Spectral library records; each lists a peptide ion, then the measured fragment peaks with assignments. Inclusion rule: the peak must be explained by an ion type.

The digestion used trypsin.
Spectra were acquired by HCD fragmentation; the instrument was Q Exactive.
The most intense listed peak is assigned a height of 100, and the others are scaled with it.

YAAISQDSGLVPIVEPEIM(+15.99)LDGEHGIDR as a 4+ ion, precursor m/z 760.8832
235.1076:20% b2
306.1444:17% b3
310.2130:33% LVP internal
340.1884:8% PEI internal
391.2365:7% a4
419.2323:9% b4
439.2550:43% PIVE internal
444.2083:7% ISQD internal
460.2527:19% y4
499.9081:7% y13^3
597.3104:19% y5
636.3033:11% y11^2
645.9882:15% y17^3
646.3234:24% y17^3 M+1
665.3529:7% PIVEPE internal
715.3303:9% PEIM(+15.99)LD internal
749.3546:100% b7
783.3746:38% y7
804.8687:17% y14-H2O^2
813.8761:13% y14^2
831.4052:8% y15-CH4SO^2
863.4082:32% y15^2
875.3924:16% b9-H2O
893.4001:33% b9
898.4017:24% y8
936.4816:13% y17-CH4SO^2
959.4717:8% y17-H2O^2
968.4793:42% y17^2
988.4710:11% b10-H2O
989.4595:9% b10-NH3
1006.4789:30% b10
1011.4861:22% y9
1094.5221:15% y10-CH4SO
1105.5546:14% b11
1158.5255:17% y10
1159.5363:22% y10 M+1
1207.6106:8% y11-CH4SO
1271.6074:6% y11
1433.7006:23% b27^2
1497.7009:41% y13
1562.7366:6% y14-CH4SO
Match confidence: 0.90